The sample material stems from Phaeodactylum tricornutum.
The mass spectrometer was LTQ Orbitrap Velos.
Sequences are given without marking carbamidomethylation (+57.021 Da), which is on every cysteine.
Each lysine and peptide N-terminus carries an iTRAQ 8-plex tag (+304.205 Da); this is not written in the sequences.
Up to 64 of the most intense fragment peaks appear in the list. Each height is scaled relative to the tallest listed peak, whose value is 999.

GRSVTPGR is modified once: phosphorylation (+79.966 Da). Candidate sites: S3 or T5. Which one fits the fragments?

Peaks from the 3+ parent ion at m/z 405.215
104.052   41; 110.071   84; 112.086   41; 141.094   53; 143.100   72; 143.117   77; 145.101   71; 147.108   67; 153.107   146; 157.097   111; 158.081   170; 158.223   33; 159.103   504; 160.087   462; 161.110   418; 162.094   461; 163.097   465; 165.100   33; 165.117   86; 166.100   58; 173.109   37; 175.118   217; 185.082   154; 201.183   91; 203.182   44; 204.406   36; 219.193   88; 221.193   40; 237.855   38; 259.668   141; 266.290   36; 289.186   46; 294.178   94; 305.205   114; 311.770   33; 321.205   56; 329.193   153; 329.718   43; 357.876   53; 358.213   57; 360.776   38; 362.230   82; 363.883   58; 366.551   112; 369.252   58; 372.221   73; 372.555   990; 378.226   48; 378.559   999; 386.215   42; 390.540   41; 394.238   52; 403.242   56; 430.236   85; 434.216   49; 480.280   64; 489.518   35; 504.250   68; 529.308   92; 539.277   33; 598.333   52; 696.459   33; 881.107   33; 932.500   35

Take y4 at 430.236 and y5 at 529.308: this evidence fits S3 and not T5. The peptide is GRS(+79.97)VTPGR, with the modification on S3.

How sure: 95%
Peak annotations: imm(R-NH3) (112.086) | y3++ (165.100) | y1 (175.118) | b2++ (259.668) | b3-H3PO4++ (294.178) | y3 (329.193) | b1 (362.230) | precursor-H3PO4+++ (372.555) | b5-H3PO4++ (394.238) | y4 (430.236) | b5-H2O++ (434.216) | y5 (529.308) | y6-H3PO4 (598.333)